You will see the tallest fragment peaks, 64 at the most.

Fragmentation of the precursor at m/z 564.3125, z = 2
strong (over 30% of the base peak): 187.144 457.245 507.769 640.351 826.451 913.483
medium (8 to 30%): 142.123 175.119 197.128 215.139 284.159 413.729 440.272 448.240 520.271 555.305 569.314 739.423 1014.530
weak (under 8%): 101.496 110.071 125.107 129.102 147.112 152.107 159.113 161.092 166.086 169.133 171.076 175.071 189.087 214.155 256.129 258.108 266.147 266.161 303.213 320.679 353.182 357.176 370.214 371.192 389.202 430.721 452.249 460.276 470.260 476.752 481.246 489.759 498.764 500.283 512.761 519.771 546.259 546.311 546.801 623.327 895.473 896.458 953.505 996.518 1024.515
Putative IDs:
  LTSSVAEHKR, probability 0.99
Chemical formula: C47H82N16O16; Theoretical neutral mass: 1126.6095 Da; Explained intensity: 82%; Cleavages seen: 9 of 9; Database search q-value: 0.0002; Source protein: Supervillin (SVIL, O95425); Location: 1341-1350; Organism: Homo sapiens; Order not shown by the fragments: none
Annotated peaks: [(175.12, "y1"), (303.21, "y2"), (440.27, "y3"), (569.31, "y4"), (640.35, "y5"), (320.68, "y5^2+"), (739.42, "y6"), (370.21, "y6^2+"), (826.45, "y7"), (413.73, "y7^2+"), (913.48, "y8"), (457.25, "y8^2+"), (1014.53, "y9"), (507.77, "y9^2+"), (215.14, "b2"), (389.20, "b4"), (953.51, "b9"), (623.33, "y5-NH3"), (895.47, "y8-H2O"), (896.46, "y8-NH3"), (448.24, "y8-H2O^2+"), (996.52, "y9-H2O"), (498.76, "y9-H2O^2+"), (197.13, "b2-H2O"), (284.16, "b3-H2O"), (371.19, "b4-H2O"), (470.26, "b5-H2O"), (187.14, "a2"), (555.31, "precursor-H2O^2+"), (161.09, "int(TS-CO)"), (171.08, "int(TS-H2O)"), (175.07, "int(SS)"), (189.09, "int(TS)"), (266.16, "int(HK)"), (110.07, "imm(H)")]

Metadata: Source organism: Homo sapiens. Sample conditions: material: right atrium biopsy; clinical group: mitral valve regurgitation; fraction: 9. Proteins were digested with trypsin. Recorded with HCD fragmentation (instrument: Q Exactive).